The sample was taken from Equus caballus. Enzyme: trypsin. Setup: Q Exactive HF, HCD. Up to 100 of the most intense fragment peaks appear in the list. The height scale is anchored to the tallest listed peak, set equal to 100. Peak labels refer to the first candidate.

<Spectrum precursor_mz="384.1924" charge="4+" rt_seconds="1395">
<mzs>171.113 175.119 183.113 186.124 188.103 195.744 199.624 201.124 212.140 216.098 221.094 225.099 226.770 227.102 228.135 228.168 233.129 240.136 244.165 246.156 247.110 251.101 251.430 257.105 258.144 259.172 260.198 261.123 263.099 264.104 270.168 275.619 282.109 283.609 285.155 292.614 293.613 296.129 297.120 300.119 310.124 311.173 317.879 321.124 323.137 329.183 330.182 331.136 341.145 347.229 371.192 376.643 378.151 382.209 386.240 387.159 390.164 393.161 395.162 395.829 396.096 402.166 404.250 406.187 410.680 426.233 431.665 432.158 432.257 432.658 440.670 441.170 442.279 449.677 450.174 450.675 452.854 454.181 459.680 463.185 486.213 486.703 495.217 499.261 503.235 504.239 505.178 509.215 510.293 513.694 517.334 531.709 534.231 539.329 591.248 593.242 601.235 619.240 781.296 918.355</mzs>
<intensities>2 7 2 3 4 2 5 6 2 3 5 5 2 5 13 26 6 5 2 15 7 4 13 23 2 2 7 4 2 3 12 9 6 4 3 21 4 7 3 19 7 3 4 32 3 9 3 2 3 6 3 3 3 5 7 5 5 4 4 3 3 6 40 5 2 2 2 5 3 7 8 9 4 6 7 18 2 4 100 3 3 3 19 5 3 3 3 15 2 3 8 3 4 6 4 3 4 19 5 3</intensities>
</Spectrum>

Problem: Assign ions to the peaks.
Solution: b2 = 225.099, int. LGS-H2O = 240.136, int. LGS = 258.144, y5^2+ = 259.172, y2 = 260.198, int. PSD-H2O = 282.109, int. PSD = 300.119, b5^2+ = 310.124, y3 = 347.229, y4-H2O = 386.240, b7-H2O^2+ = 393.161, b7^2+ = 402.166, y4 = 404.250, b8-H2O^2+ = 450.675, b8^2+ = 459.680, b9^2+ = 509.215, y5 = 517.334, int. PHPSD = 534.231, a5 = 591.248, b5-H2O = 601.235, b5 = 619.240, b8 = 918.355

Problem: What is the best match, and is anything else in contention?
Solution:
  HSC(+57.02)PHPSDVLGSLK (0.99)

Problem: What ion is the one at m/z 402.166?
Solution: At m/z 402.166: b7^2+, corresponding to the first 7 residues (HSCPHPS), charge 2+.

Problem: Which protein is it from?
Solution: Glutathione peroxidase (A0A3Q2KSE6), residues 170 to 183; it is shared, with other genes numbering 2.

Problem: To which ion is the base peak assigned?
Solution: The ion observed at m/z 459.680 is b8^2+. It represents the first 8 residues (HSCPHPSD), charge 2+.